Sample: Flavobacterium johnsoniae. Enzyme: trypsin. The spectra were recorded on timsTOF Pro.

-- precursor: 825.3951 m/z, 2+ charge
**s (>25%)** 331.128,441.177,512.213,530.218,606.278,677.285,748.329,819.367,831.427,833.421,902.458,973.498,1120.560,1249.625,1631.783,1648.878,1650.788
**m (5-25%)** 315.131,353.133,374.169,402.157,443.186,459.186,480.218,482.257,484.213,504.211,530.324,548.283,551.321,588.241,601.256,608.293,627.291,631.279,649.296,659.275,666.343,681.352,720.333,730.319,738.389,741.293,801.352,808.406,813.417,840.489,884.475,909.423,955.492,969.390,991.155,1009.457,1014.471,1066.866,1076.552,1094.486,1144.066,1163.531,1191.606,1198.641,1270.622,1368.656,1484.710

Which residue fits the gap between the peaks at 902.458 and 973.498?
The distance between the peaks is 71.040, which fits the residue mass of alanine (A), 71.037.

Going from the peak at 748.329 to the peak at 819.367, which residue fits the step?
Gap of 71.038 observed, consistent with residue mass 71.037 for alanine (A).

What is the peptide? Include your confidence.
SGADAGAFAAPKPEVDF (confident, 99%)

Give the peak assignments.
y5 (606.278) | y7 (831.427) | y8 (902.458) | y9 (973.498) | y10 (1120.560) | y11 (1191.606) | b4 (331.128) | b5 (402.157) | b6 (459.186) | b7 (530.218) | b8 (677.285) | b9 (748.329) | b10 (819.367) | b14 (1270.622) | b16 (1484.710) | y7-H2O (813.417) | y9-H2O (955.492) | b6-H2O (441.177) | b7-H2O (512.213) | b8-H2O (659.275) | b9-H2O (730.319) | b10-H2O (801.352) | b14-NH3++ (627.291) | a5 (374.169) | a8 (649.296) | a9 (720.333) | GADA internal (315.131) | PKPEV internal (551.321) | PKPEVD internal (666.343)

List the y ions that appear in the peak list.
y5, y7, y8, y9, y10 and y11.